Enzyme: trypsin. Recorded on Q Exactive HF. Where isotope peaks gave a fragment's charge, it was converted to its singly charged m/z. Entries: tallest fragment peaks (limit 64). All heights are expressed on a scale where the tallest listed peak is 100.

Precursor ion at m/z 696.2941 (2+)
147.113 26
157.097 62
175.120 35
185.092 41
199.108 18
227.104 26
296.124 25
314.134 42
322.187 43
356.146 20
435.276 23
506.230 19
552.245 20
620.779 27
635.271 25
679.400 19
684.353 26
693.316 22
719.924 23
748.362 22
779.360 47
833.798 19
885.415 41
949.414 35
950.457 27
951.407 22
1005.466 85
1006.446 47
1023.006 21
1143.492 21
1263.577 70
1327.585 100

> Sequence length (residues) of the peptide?
11 residues.

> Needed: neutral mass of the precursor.
The value is 1390.574 Da, the product of (m/z − 1.00728) and 2.

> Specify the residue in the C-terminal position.
Lysine (K)

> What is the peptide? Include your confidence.
SPEEHLEEM[Oxidation]M[Oxidation]K
Posterior probability: 0.99

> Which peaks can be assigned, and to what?
147.113: y1
949.414: y7
185.092: b2
314.134: b3
693.316: b6
951.407: b8
506.230: y4-CH4SO
635.271: y5-CH4SO
885.415: y7-CH4SO
1143.492: y9-CH4SO
296.124: b3-H2O
157.097: a2
356.146: int(PEE)